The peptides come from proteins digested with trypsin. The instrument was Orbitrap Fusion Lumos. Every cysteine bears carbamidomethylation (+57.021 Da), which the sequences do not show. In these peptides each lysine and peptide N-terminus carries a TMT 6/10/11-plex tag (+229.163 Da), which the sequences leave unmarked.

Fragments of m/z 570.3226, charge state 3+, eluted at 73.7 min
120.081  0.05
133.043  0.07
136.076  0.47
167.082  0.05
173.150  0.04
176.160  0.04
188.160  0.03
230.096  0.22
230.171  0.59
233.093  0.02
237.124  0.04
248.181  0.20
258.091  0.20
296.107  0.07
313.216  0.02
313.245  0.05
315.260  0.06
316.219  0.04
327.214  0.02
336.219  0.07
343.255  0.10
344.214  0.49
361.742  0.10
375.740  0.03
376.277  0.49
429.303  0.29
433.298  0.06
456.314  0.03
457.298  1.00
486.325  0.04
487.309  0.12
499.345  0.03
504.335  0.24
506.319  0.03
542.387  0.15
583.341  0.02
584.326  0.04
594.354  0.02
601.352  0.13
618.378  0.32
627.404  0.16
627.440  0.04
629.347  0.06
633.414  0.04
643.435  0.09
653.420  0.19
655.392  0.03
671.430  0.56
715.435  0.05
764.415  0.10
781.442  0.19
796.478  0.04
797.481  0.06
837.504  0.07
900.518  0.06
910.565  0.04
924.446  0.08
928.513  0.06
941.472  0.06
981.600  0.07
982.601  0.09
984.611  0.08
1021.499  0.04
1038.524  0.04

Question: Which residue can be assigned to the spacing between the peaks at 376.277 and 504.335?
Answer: Measured gap 128.058 versus residue mass 128.059: a match to glutamine (Q).

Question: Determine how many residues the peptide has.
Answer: Residue count: 10.

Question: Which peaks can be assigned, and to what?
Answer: 376.277 (y1+), 504.335 (y2+), 618.378 (y3+), 781.442 (y4+), 941.472 (y5+), 1038.524 (y6+), 344.214 (b1+), 457.298 (b2+), 671.430 (b4+), 928.513 (b6+), 486.325 (y2-H2O+), 487.309 (y2-NH3+), 601.352 (y3-NH3+), 764.415 (y4-NH3+), 924.446 (y5-NH3+), 1021.499 (y6-NH3+), 653.420 (b4-H2O+), 316.219 (a1+), 429.303 (a2+), 542.387 (a3+), 643.435 (a4+), 900.518 (a6+), 230.096 (int. PC-CO), 258.091 (int. PC), 133.043 (C(cam) immonium), 136.076 (Y immonium), 230.171 (tag ion)

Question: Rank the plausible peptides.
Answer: NLLTPCYNQK - 99%

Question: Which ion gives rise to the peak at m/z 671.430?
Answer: m/z 671.430 represents b4+, namely the first 4 residues (NLLT), charge 1+.

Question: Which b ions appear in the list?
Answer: b1, b2, b4 and b6.

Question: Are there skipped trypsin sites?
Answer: No missed sites.